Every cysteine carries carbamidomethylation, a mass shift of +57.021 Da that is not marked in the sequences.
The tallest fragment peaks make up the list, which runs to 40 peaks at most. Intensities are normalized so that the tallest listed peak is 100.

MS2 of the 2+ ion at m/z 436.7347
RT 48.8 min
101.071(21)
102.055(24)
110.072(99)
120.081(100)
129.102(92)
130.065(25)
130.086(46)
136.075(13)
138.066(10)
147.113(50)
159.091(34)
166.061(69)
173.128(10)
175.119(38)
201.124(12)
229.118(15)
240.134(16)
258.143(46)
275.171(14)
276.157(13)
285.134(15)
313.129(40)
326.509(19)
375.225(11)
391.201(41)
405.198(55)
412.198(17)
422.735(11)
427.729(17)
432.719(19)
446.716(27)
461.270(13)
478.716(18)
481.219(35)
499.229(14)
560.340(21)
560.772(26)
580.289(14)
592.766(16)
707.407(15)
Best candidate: [Formyl]-HFVSVQK (probable, 90%)
Monoisotopic mass: 871.4552 Da | Matched intensity: 63% | Protein: Integrin alpha-L (Itgal, P24063) | Precursor neutral mass: 871.455 Da | Order not shown by the fragments: none
Peaks accounted for:
  147.113 y1+ +K
  275.171 y2+ +Q
  461.270 y4+ +SV
  560.340 y5+ +V
  707.407 y6+ +F
  166.061 b1+ +[Formyl]-H
  313.129 b2+ +F
  412.198 b3+ +V
  499.229 b4+ +S
  129.102 y1-H2O+
  130.086 y1-NH3+
  258.143 y2-NH3+
  481.219 b4-H2O+
  580.289 b5-H2O+
  138.066 a1+
  285.134 a2+
  427.729 p-H2O++
  101.071 imm. Q
  110.072 imm. H
  120.081 imm. F

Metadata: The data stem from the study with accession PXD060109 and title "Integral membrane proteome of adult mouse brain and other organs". This sample is of Mus musculus origin. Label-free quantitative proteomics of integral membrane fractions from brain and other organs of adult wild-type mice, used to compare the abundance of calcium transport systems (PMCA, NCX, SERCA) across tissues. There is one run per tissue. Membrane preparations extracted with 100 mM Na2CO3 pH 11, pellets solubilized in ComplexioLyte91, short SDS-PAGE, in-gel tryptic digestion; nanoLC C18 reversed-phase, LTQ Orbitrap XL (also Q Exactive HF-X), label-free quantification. Experimental condition: genotype: wild type; material: spleen; extract: integral membrane fraction (carbonate-extracted); time: adult. The protease here was trypsin.